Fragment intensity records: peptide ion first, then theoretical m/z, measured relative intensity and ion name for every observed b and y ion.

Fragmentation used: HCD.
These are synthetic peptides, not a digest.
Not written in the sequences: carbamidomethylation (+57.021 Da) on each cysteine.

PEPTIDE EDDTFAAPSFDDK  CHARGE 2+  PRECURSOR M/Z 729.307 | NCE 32
- 147.113 | 30 "y1"
- 245.077 | 60 "b2"
- 262.140 | 120 "y2"
- 360.104 | 70 "b3"
- 377.167 | 120 "y3"
- 461.151 | 100 "b4"
- 524.235 | 120 "y4"
- 608.220 | 20 "b5"
- 611.267 | 90 "y5"
- 679.257 | 20 "b6"
- 708.320 | 999 "y6"
- 779.357 | 420 "y7"
- 850.394 | 430 "y8"
- 997.463 | 170 "y9"
- 1098.510 | 40 "y10"
- 1213.537 | 30 "y11"

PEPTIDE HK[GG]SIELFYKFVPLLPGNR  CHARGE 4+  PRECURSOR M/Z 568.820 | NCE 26
- 175.119 | 10 "y1"
- 222.122 | 470 "y4(2+)"
- 278.664 | 30 "y5(2+)"
- 346.183 | 70 "y3"
- 355.185 | 10 "b5(2+)"
- 380.204 | 20 "b2"
- 383.732 | 20 "y7(2+)"
- 411.727 | 20 "b6(2+)"
- 443.236 | 999 "y4"
- 485.261 | 20 "b7(2+)"
- 502.942 | 10 "b11(3+)"
- 535.293 | 70 "b12(3+)"
- 556.320 | 70 "y5"
- 580.320 | 10 "b4"
- 630.840 | 10 "b9(2+)"
- 704.375 | 50 "b10(2+)"
- 709.363 | 20 "b5"
- 753.909 | 310 "b11(2+)"
- 766.457 | 20 "y7"
- 802.435 | 20 "b12(2+)"
- 822.447 | 40 "b6"
- 858.977 | 699 "b13(2+)"
- 915.519 | 170 "b14(2+)"
- 969.515 | 40 "b7"
- 1132.579 | 40 "b8"

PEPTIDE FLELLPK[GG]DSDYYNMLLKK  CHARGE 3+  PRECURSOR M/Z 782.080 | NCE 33
- 147.113 | 30 "y1"
- 261.160 | 250 "b2"
- 275.208 | 80 "y2"
- 388.292 | 60 "y3"
- 390.202 | 180 "b3"
- 501.376 | 30 "y4"
- 503.286 | 70 "b4"
- 616.370 | 10 "b5"
- 632.416 | 20 "y5"
- 746.459 | 40 "y6"
- 816.409 | 50 "y12(2+)"
- 856.912 | 20 "b13(2+)"
- 864.935 | 999 "y13(2+)"
- 909.523 | 60 "y7"
- 921.477 | 130 "y14(2+)"
- 1042.540 | 30 "y16(2+)"
- 1072.586 | 50 "y8"
- 1187.613 | 20 "y9"
- 1274.645 | 50 "y10"
- 1389.672 | 90 "y11"
- 1631.810 | 20 "y12"
- 1728.863 | 50 "y13"

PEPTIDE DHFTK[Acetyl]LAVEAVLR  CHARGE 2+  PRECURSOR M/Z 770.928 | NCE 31
- 175.119 | 90 "y1"
- 253.093 | 999 "b2"
- 288.203 | 40 "y2"
- 387.271 | 20 "y3"
- 400.162 | 450 "b3"
- 458.309 | 110 "y4"
- 501.209 | 100 "b4"
- 587.351 | 120 "y5"
- 671.315 | 140 "b5"
- 686.420 | 150 "y6"
- 713.414 | 150 "y12(2+)"
- 757.457 | 470 "y7"
- 784.399 | 110 "b6"
- 855.436 | 80 "b7"
- 870.541 | 470 "y8"
- 954.504 | 40 "b8"
- 1040.646 | 330 "y9"
- 1083.547 | 20 "b9"
- 1141.694 | 709 "y10"
- 1154.584 | 20 "b10"
- 1288.762 | 659 "y11"

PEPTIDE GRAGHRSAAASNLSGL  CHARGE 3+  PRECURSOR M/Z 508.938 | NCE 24
- 132.102 | 270 "y1"
- 189.123 | 539 "y2"
- 276.155 | 220 "y3"
- 389.239 | 20 "y4"
- 468.250 | 40 "b10(2+)"
- 511.766 | 50 "b11(2+)"
- 568.787 | 789 "b12(2+)"
- 625.329 | 859 "b13(2+)"
- 668.845 | 999 "b14(2+)"
- 697.356 | 739 "b15(2+)"

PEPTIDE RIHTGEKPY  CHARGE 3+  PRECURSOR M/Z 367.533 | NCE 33
- 182.081 | 90 "y1"
- 204.129 | 360 "b3(2+)"
- 254.653 | 130 "b4(2+)"
- 270.192 | 619 "b2"
- 279.134 | 999 "y2"
- 283.164 | 70 "b5(2+)"
- 297.150 | 100 "y5(2+)"
- 347.685 | 110 "b6(2+)"
- 407.251 | 599 "b3"
- 411.733 | 60 "b7(2+)"
- 508.299 | 40 "b4"
- 565.320 | 60 "b5"
- 593.293 | 100 "y5"
- 694.363 | 290 "b6"
- 822.458 | 50 "b7"

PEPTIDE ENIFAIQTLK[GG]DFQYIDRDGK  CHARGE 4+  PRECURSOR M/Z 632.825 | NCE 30
- 147.113 | 120 "y1"
- 204.134 | 220 "y2"
- 244.093 | 390 "b2"
- 357.177 | 100 "b3"
- 475.262 | 80 "y4"
- 571.285 | 100 "y9(2+)"
- 571.625 | 100 "y13(3+)"
- 575.282 | 60 "b5"
- 590.289 | 170 "y5"
- 628.799 | 90 "y10(2+)"
- 652.006 | 240 "y15(3+)"
- 675.685 | 190 "y16(3+)"
- 703.373 | 190 "y6"
- 724.708 | 140 "y17(3+)"
- 749.868 | 470 "y11(2+)"
- 806.410 | 340 "y12(2+)"
- 856.934 | 999 "y13(2+)"
- 866.437 | 180 "y7"
- 913.460 | 330 "b14(2+)"
- 920.963 | 669 "y14(2+)"
- 977.505 | 360 "y15(2+)"
- 994.495 | 130 "y8"
- 1013.024 | 280 "y16(2+)"
- 1086.558 | 120 "y17(2+)"
- 1141.564 | 80 "y9"

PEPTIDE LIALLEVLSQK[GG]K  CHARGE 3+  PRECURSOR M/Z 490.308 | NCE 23
- 227.175 | 320 "b2"
- 298.213 | 110 "b3"
- 302.674 | 40 "y4(2+)"
- 359.216 | 90 "y5(2+)"
- 389.251 | 30 "y2"
- 408.751 | 20 "y6(2+)"
- 411.297 | 60 "b4"
- 473.272 | 50 "y7(2+)"
- 517.309 | 50 "y3"
- 524.381 | 40 "b5"
- 529.814 | 110 "y8(2+)"
- 586.356 | 80 "y9(2+)"
- 604.341 | 430 "y4"
- 621.874 | 999 "y10(2+)"
- 653.423 | 90 "b6"
- 678.417 | 180 "y11(2+)"
- 717.425 | 220 "y5"
- 752.492 | 170 "b7"
- 816.494 | 90 "y6"
- 865.576 | 20 "b8"
- 945.536 | 70 "y7"
- 1058.620 | 20 "y8"

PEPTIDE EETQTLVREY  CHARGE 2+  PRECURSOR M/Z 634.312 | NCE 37
- 182.081 | 90 "y1"
- 259.092 | 310 "b2"
- 311.124 | 20 "y2"
- 340.192 | 20 "y5(2+)"
- 360.140 | 30 "b3"
- 467.225 | 729 "y3"
- 566.293 | 729 "y4"
- 679.377 | 629 "y5"
- 780.425 | 999 "y6"
- 908.484 | 290 "y7"
- 957.500 | 10 "b8"
- 1009.531 | 350 "y8"
- 1138.574 | 20 "y9"

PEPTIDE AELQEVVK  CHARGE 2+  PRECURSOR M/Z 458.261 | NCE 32
- 147.113 | 225 "y1"
- 201.087 | 707 "b2"
- 246.181 | 247 "y2"
- 301.679 | 11 "y5(2+)"
- 314.171 | 34 "b3"
- 345.250 | 180 "y3"
- 358.221 | 67 "y6(2+)"
- 474.292 | 337 "y4"
- 571.272 | 22 "b5"
- 602.351 | 449 "y5"
- 670.341 | 11 "b6"
- 715.435 | 999 "y6"
- 844.477 | 123 "y7"

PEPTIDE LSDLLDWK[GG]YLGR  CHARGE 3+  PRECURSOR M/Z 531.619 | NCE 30
- 175.119 | 160 "y1"
- 201.123 | 589 "b2"
- 232.140 | 470 "y2"
- 316.150 | 480 "b3"
- 345.224 | 320 "y3"
- 375.716 | 130 "y5(2+)"
- 429.234 | 210 "b4"
- 468.756 | 340 "y6(2+)"
- 508.288 | 999 "y4"
- 526.270 | 130 "y7(2+)"
- 582.812 | 190 "y8(2+)"
- 639.354 | 150 "y9(2+)"
- 740.383 | 390 "y11(2+)"
- 750.426 | 450 "y5"
- 936.505 | 370 "y6"
- 1051.532 | 669 "y7"
- 1164.616 | 180 "y8"

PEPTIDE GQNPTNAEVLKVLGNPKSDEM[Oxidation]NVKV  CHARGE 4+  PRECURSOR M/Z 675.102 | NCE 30
- 186.087 | 739 "b2"
- 246.181 | 143 "y2"
- 300.130 | 182 "b3"
- 345.250 | 13 "y3"
- 498.231 | 26 "b5"
- 581.792 | 78 "y10(2+)"
- 596.329 | 13 "y16(3+)"
- 638.814 | 13 "y11(2+)"
- 667.324 | 117 "y12(2+)"
- 672.366 | 13 "y18(3+)"
- 696.045 | 52 "y19(3+)"
- 723.867 | 65 "y13(2+)"
- 734.060 | 117 "y20(3+)"
- 735.371 | 39 "y6"
- 767.742 | 156 "y21(3+)"
- 768.412 | 130 "b15(2+)"
- 773.401 | 91 "y14(2+)"
- 800.093 | 999 "y22(3+)"
- 837.448 | 65 "y15(2+)"
- 838.107 | 480 "y23(3+)"
- 850.398 | 13 "y7"
- 893.990 | 65 "y16(2+)"
- 937.430 | 52 "y8"
- 943.524 | 52 "y17(2+)"
- 1008.046 | 52 "y18(2+)"
- 1043.564 | 52 "y19(2+)"
- 1100.586 | 65 "y20(2+)"
- 1151.110 | 39 "y21(2+)"
- 1162.577 | 26 "y10"

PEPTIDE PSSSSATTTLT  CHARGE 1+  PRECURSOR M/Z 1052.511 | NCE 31
- 185.092 | 586 "b2"
- 272.124 | 630 "b3"
- 359.156 | 586 "b4"
- 446.188 | 348 "b5"
- 517.225 | 869 "b6"
- 618.273 | 999 "b7"
- 719.321 | 912 "b8"
- 933.452 | 608 "b10"